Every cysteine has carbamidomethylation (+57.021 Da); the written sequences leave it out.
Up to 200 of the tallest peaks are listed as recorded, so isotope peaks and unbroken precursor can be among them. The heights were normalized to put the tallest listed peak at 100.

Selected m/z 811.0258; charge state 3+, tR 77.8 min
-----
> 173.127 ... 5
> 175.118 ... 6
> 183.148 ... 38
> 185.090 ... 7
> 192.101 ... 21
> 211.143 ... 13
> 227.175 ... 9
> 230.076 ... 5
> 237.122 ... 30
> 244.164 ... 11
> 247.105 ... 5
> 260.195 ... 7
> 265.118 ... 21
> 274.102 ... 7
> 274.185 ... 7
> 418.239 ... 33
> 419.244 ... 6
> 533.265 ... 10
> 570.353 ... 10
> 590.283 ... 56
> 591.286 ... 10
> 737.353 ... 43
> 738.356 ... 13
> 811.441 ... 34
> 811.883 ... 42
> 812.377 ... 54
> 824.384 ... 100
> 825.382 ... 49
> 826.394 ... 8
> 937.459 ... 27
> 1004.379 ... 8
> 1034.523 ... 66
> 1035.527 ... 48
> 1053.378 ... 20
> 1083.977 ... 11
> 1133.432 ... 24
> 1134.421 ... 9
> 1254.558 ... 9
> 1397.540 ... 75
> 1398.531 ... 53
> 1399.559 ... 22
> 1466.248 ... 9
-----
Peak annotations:
175.118	y1+
418.239	y4+
533.265	y5+
590.283	y6+
737.353	y7+
824.384	y8+
1034.523	y10+
1083.977	y20++
265.118	b2+
1397.540	b12+
247.105	b2-H2O+
237.122	a2+
183.148	internal PL-CO
211.143	internal PL
274.102	internal SAD
419.244	y4+ iso1
591.286	y6+ iso1
738.356	y7+ iso1
825.382	y8+ iso1
1035.527	y10+ iso1
1398.531	b12+ iso1
Suggested sequence: YTEDDRESQSADPLSFGDTAAR
Estimated probability: 0.90
Next best: none in contention
Elemental formula: C100H151N29O42; Calculated mass: 2430.0571 Da; Mass error: -0.6 ppm; Matched intensity: 67%; Cleavages seen: 8 of 21; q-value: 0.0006; Precursor neutral mass: 2430.056 Da

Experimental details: The protein sample was treated with trypsin for digestion. The instrument used was Q Exactive.